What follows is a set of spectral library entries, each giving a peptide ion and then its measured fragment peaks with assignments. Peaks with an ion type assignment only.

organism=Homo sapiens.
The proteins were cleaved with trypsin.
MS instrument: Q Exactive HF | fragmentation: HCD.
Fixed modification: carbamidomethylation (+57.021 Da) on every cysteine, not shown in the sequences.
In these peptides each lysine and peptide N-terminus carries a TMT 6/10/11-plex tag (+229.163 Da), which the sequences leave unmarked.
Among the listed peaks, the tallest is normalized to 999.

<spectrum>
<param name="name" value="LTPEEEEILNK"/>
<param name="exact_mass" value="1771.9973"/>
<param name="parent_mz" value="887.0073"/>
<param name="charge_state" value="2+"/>
<mass_to_charge>199.108 227.103 230.170 241.082 259.092 315.259 328.150 343.254 356.145 370.125 376.276 388.135 416.307 426.291 444.302 457.193 473.292 485.188 490.319 603.403 614.230 642.403 670.398 716.487 727.314 771.445 799.440 845.529 900.487 928.483 974.572 1029.530 1057.525 1103.614 1142.614 1170.609 1283.693 1312.687 1329.710 1430.756</mass_to_charge>
<i>42 71 999 27 42 241 15 451 70 16 202 24 95 36 283 20 39 51 202 183 89 36 57 95 40 27 59 56 27 74 47 45 163 35 21 57 25 15 120 25</i>
<ion>"internal-TP" "internal-PE" "whole tag" "internal-EE-H2O" "internal-EE" "a1" "internal-TPE" "b1" "internal-PEE" "internal-EEE-H2O" "y1" "internal-EEE" "a2" "b2-H2O" "b2" "internal-TPEE" "y2-NH3" "internal-PEEE" "y2" "y3" "internal-PEEEE" "a4" "b4" "y4" "internal-PEEEEI" "a5" "b5" "y5" "a6" "b6" "y6" "a7" "b7" "y7" "a8" "b8" "b9" "y9-NH3" "y9" "y10"</ion>
</spectrum>
Match probability: 99%

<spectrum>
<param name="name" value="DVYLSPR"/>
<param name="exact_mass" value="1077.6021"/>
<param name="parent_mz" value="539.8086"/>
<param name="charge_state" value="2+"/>
<mass_to_charge>112.087 136.076 157.097 158.092 175.119 185.092 201.123 230.170 235.144 249.159 255.145 263.139 272.172 277.155 342.177 345.197 359.204 416.271 444.265 472.288 579.334 607.329 635.351 692.419 720.413 734.419 779.450 789.435 807.444</mass_to_charge>
<i>140 335 51 194 395 63 45 620 64 37 647 91 244 45 157 594 68 189 613 69 177 999 113 102 351 675 84 116 159</i>
<ion>"imm(R-NH3)" "imm(Y)" "internal-SP-CO" "y1-NH3" "y1" "internal-SP" "internal-LS" "whole tag" "internal-VY-CO" "internal-YL-CO" "y2-NH3" "internal-VY" "y2" "internal-YL" "y3-NH3" "b1" "y3" "a2" "b2" "y4" "a3" "b3" "y5" "a4" "b4" "y6" "a5" "b5-H2O" "b5"</ion>
</spectrum>
Match probability: 99%